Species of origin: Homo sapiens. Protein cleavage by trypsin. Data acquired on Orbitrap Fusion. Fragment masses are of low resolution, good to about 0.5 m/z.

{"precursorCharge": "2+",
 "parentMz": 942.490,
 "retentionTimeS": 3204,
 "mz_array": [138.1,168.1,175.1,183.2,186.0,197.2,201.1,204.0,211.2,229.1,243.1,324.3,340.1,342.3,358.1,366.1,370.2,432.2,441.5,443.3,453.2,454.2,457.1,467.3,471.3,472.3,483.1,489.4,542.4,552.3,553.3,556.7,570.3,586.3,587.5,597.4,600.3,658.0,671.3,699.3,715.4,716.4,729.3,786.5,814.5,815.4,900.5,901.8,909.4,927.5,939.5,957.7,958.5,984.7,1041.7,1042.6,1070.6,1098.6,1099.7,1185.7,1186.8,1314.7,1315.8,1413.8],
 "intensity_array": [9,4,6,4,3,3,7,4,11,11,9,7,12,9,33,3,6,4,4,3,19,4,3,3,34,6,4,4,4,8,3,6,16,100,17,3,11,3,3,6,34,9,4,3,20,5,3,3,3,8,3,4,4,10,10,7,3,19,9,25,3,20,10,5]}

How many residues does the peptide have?
Number of residues: 16.

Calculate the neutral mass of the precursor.
Mass (neutral) 1882.965 Da, computed as (m/z − 1.00728) × 2.

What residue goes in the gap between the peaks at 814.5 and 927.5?
Observed difference: 113.0. Matching residue: leucine or isoleucine (L/I). Residue mass: 113.1.

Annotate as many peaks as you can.
y1 at 175.1 | y5 at 600.3 | y6 at 699.3 | y7 at 814.5 | y8 at 927.5 | y9 at 1041.7 | b2 at 243.1 | b6 at 715.4 | b8 at 957.7 | b9 at 1070.6 | b10 at 1185.7 | y8-18 at 909.4 | b8-18 at 939.5 | b6 13C at 716.4 | b10 13C at 1186.8

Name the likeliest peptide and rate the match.
EIC(+57.02)VRGQNLDVVQTPR [confident, 99%]

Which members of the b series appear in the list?
b2, b6, b8, b9 and b10.